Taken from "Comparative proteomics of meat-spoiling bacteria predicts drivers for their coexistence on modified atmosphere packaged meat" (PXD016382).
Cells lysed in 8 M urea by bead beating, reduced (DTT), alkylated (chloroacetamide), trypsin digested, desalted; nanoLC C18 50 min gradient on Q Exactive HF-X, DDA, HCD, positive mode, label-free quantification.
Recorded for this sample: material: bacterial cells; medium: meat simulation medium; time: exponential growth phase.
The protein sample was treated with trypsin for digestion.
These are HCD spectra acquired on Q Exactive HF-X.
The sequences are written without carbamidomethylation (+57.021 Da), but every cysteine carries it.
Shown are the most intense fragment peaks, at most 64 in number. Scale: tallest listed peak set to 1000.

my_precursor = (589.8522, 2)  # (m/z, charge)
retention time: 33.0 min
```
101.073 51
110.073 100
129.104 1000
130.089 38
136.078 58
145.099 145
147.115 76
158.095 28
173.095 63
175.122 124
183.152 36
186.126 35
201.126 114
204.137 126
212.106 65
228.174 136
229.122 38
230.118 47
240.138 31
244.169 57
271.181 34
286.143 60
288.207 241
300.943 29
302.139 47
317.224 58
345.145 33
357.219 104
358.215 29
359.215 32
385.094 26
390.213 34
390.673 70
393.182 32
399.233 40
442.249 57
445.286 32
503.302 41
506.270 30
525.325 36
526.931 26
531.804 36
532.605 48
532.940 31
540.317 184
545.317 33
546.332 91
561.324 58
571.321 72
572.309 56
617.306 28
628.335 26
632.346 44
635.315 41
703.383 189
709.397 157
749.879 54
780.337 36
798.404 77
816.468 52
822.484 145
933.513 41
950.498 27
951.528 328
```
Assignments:
y1+ +K: 147.115
y2+ +G: 204.137
y3+ +I: 317.224
y4+ +Q: 445.286
y5+ +T: 546.332
y6+ +Y: 709.397
y7+ +I: 822.484
y8+ +E: 951.528
y9++ +K: 540.317
b2+ +VK: 228.174
b3+ +E: 357.219
y1-H2O+: 129.104
y1-NH3+: 130.089
y2-H2O+: 186.126
y8-H2O+: 933.513
y9-NH3++: 531.804
internal YTQ: 393.182
internal IYTQ: 506.270
imm(Q): 101.073
imm(Y): 136.078
Peptide: VKEIYTQIGK [0.99]
Mods: none
Mass error: +16.3 ppm
Share of listed intensity explained: 52%
Bonds covered: 9 of 9
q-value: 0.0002
Protein match: Branched-chain amino acid dehydrogenase (bcd, A0A1D2KIR8)
Location: 310-319
Organism: Brochothrix thermosphacta
Order taken from the database: none
Probable second peptide in the scan: TAPNETSNHIAELSQR (3+), giving b2+ 173.095, y1+ 175.122, y3+ 390.213, y4+ 503.302, y5+ 632.346, y6+ 703.383, y7+ 816.468